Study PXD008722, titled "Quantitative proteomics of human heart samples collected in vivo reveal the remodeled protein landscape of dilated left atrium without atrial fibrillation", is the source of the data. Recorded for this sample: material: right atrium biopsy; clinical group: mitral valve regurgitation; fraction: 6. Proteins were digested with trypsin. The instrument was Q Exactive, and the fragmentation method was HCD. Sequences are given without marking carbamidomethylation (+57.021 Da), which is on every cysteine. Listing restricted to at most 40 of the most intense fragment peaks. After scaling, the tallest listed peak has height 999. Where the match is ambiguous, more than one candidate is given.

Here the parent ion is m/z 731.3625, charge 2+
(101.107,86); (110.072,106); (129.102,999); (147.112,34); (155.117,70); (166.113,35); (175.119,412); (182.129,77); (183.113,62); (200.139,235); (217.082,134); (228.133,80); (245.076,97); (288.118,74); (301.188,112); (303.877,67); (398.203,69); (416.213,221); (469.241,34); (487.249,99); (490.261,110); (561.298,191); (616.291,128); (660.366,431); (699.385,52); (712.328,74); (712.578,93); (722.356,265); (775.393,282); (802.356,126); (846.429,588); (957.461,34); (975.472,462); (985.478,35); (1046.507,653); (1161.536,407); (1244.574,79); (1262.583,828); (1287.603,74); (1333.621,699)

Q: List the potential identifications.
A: KATDAEADVASLN[Deamidated]R
Est. probability: 0.99

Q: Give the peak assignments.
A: 175.119 = y1 +R | 490.261 = y4 +SLN[Deamidated] | 561.298 = y5 +A | 660.366 = y6 +V | 775.393 = y7 +D | 846.429 = y8 +A | 975.472 = y9 +E | 1046.507 = y10 +A | 1161.536 = y11 +D | 1262.583 = y12 +T | 1333.621 = y13 +A | 200.139 = b2 +KA | 301.188 = b3 +T | 416.213 = b4 +D | 487.249 = b5 +A | 616.291 = b6 +E | 802.356 = b8 +AD | 1287.603 = b13 | 957.461 = y9-H2O | 1244.574 = y12-H2O | 182.129 = b2-H2O | 183.113 = b2-NH3 | 398.203 = b4-H2O | 469.241 = b5-H2O | 101.107 = a1 | 722.356 = parent-H2O++ | 217.082 = internal TD | 288.118 = internal ATD

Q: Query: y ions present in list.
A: y1, y4, y5, y6, y7, y8, y9, y10, y11, y12 and y13.

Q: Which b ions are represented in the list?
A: b2, b3, b4, b5, b6, b8 and b13.

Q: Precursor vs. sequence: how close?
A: Using the theoretical m/z of 731.3626, one obtains an error of -0.2 ppm.

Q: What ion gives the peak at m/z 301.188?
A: Peak at m/z 301.188, assigned b3: the first 3 residues (KAT), charge 1+.